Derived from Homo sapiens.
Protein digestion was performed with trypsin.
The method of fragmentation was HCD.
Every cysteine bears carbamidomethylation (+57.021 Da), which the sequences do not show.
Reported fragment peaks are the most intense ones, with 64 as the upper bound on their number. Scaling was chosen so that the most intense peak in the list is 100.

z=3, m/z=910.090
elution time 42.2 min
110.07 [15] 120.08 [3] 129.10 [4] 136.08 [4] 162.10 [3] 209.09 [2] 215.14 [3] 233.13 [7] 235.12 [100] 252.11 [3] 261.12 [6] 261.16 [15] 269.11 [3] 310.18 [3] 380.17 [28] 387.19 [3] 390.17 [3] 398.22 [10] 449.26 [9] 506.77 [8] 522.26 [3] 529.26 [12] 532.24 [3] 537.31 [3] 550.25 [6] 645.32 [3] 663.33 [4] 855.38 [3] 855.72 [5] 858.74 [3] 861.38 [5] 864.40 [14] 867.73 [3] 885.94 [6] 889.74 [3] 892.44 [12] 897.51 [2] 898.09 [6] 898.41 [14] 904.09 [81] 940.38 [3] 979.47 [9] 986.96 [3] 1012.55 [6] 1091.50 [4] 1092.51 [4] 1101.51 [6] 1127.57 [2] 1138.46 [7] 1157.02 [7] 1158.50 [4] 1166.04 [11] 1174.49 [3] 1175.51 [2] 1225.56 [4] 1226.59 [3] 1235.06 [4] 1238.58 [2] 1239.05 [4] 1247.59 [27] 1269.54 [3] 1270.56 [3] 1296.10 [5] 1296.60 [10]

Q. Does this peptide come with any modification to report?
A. Modifications to report: none.

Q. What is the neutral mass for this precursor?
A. 2727.248 Da, where the mass equals 3 times (m/z − 1.00728).

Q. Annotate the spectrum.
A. b2 at 235.12; precursor-H2O+++ at 904.09; b3-H2O at 380.17; y20++ at 1247.59; immonium H at 110.07; y2 at 261.16; y21+++ at 864.40; y4 at 529.26; b19++ at 1166.04; y21++ isotope at 1296.60; y3 at 398.22; y7++ at 449.26; y8++ at 506.77; b19-H2O++ at 1157.02; int PY-CO at 233.13; y8 at 1012.55; int PY at 261.12; y18++ at 1101.51; y14++ at 885.94; y21++ at 1296.10; immonium Y at 136.08; y20-NH3++ at 1239.05; y18-H2O++ at 1092.51; b18-H2O++ at 1091.50; y1-H2O at 129.10; b20-H2O++ at 1225.56; int HN at 252.11; y16++ at 986.96; b8-H2O at 940.38; int PYE at 390.17; int MH at 269.11; immonium F at 120.08; b10-H2O at 1174.49; y9 at 1127.57; y7 at 897.51; y20-H2O++ at 1238.58

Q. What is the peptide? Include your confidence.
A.
* HPYETQSDSFYFVDDRLVMHNK	very high, 99%